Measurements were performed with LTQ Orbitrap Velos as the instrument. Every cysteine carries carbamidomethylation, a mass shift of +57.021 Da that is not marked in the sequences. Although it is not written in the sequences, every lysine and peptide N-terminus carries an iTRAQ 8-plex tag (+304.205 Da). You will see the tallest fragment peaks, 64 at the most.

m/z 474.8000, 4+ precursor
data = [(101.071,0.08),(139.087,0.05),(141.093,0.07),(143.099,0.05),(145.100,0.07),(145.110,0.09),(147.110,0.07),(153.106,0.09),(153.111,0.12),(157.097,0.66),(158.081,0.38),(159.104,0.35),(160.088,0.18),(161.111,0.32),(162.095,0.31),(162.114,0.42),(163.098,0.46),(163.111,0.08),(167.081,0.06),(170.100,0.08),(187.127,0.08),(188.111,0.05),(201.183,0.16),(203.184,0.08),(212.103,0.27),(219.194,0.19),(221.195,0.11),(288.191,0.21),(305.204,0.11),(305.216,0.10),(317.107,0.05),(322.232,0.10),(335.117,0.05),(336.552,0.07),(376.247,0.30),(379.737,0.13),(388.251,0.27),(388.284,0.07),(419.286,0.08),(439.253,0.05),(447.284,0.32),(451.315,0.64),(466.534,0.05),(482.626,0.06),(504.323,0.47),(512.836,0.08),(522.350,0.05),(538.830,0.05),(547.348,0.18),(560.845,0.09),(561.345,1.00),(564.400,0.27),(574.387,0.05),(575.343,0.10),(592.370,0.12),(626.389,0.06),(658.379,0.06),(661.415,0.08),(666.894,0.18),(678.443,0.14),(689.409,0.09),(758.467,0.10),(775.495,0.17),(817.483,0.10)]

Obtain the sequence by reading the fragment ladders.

The precursor, m/z 474.8000 with charge state 4+, has neutral mass 1895.171 Da.

The y series goes from the C-terminus, and its starting value is water plus a proton (19.018):
y1 451.315: +432.297 = K(+304.21)
y2 564.400: +113.085 = L/I
y3 678.443: +114.043 = N
y4 775.495: +97.052 = P
Remaining mass between the last y ion and MH+: 1120.68 = an unassigned stretch

From a start of one proton (1.007), the b ions read from the N-terminal end:
b1 376.247: +375.240 = A with the terminal +304.21
b2 447.284: +71.037 = A
b3 575.343: +128.059 = Q

From b 575.343, y 775.495 and the neutral mass: 546.35 = maybe K(+304.21) + N; order not shown

Result: AAQ[gap 546.35]PNLK, incomplete where a mass is shown. Each L may be isoleucine.

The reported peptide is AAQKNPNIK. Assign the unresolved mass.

- K(+304.21)N: calculated 546.343, observed 546.35
Its calculated mass is 1895.172 Da, and the precursor gives 1895.171.

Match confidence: very high, 99%
Peaks accounted for:
101.071	imm(Q)
212.103	NP internal
305.216	intact tag
376.247	b1
379.737	y4-NH3++
388.251	y4++
419.286	a2
447.284	b2
451.315	y1
504.323	b4++
547.348	a3
561.345	b5++
564.400	y2
575.343	b3
658.379	b7-NH3++
661.415	y6++
666.894	b7++
678.443	y3
758.467	y4-NH3
775.495	y4